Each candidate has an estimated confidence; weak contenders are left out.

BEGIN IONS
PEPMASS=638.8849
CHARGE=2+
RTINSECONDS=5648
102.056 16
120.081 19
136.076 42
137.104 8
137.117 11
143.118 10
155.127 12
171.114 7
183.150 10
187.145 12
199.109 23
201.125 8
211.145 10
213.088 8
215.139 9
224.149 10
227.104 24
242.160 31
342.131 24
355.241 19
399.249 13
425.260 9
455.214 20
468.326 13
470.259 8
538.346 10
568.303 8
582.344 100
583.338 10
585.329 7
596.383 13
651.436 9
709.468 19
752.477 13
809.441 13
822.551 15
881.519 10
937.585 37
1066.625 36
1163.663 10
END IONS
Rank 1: IPEDILQLLSK[Label:13C(6)15N(2)] 0.99
Modified residues: a heavy SILAC label on K11
Mass error: +1.8 ppm
Explained intensity: 72%
Backbone bonds with an ion: 10 of 10
From protein: Spindle and kinetochore-associated protein 3 (SKA3, Q8IX90)
Protein positions: 367-377
Assignments: imm E 102.056 | y1-H2O 137.117 | y1 155.127 | a2 183.150 | internal PE-CO 199.109 | internal LS 201.125 | b2 211.145 | y2-H2O 224.149 | internal PE 227.104 | y2 242.160 | internal PED 342.131 | y3 355.241 | b4 455.214 | y4 468.326 | internal DILQ 470.259 | b5 568.303 | y10^2 582.344 | y5 596.383 | y6 709.468 | b7 809.441 | y7 822.551 | y8 937.585 | y9 1066.625 | y10 1163.663

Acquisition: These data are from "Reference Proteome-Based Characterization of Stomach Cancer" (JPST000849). The analysed material came from Homo sapiens. Conditions of this sample: strain: SNU-16; material: cells; health: stomach cancer; fraction: fraction 6. enzyme=trypsin. Run on Q Exactive, fragmented with HCD.